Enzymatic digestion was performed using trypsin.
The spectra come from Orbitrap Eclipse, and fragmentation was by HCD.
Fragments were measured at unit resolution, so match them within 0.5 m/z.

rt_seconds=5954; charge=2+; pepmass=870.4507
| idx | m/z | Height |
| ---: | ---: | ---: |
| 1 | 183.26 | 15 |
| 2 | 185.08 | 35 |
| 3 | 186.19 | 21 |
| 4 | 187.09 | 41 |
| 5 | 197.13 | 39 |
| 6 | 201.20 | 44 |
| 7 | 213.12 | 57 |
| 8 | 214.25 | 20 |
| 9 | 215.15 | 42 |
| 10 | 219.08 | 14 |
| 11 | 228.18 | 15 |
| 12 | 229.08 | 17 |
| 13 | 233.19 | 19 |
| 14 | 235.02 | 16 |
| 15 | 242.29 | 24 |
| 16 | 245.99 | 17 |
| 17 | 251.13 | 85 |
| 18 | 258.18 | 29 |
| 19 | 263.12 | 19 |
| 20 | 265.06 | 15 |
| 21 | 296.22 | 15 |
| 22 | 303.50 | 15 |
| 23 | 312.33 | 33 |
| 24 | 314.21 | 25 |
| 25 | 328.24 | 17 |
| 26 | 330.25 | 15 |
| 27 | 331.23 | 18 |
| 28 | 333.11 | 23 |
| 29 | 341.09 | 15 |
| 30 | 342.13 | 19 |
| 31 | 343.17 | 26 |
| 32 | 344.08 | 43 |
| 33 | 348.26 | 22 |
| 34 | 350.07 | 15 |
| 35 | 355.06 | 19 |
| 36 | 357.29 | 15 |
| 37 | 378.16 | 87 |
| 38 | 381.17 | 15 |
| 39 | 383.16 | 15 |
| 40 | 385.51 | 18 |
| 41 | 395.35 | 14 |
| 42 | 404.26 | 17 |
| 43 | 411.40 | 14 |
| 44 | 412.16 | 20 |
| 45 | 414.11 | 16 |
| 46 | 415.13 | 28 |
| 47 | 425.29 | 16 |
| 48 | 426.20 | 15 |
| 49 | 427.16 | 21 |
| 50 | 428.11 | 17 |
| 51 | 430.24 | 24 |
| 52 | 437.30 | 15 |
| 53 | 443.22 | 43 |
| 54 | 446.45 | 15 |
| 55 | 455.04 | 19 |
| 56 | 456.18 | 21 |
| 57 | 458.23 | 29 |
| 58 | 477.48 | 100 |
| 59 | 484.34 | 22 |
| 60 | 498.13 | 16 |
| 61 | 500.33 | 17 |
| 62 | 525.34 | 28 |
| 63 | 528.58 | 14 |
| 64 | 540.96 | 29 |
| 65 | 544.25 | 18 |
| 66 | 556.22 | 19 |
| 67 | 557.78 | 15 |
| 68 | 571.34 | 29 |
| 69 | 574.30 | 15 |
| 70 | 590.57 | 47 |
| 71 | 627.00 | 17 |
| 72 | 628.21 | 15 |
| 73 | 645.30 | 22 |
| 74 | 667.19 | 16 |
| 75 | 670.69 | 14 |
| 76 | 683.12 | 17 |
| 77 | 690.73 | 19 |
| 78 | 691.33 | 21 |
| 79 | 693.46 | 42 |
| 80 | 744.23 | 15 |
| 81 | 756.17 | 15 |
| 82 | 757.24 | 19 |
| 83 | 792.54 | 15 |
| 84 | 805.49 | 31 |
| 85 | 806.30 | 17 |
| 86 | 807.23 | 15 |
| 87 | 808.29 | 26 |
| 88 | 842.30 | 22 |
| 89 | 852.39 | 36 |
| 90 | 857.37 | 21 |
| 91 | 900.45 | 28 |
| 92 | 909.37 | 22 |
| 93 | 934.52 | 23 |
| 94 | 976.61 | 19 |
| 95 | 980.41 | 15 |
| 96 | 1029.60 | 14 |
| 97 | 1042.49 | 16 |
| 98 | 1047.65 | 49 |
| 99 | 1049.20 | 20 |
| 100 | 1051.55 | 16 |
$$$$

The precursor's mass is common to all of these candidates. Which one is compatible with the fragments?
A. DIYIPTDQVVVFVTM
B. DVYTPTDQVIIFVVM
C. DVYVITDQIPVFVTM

Option: C; peptide: DVYVITDQIPVFVTM. b and y ions matched in the spectrum: 3 for A, 4 for B and 12 for C.

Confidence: 99%
Fragment ions:
  251.13 y2+
  693.46 y6+
  215.15 b2+
  378.16 b3+
  477.48 b4+
  590.57 b5+
  691.33 b6+
  1047.65 b9+
  197.13 b2-H2O+
  1029.60 b9-H2O+
  187.09 a2+
  350.07 y3+ or a3+
  934.52 y8+ or b8+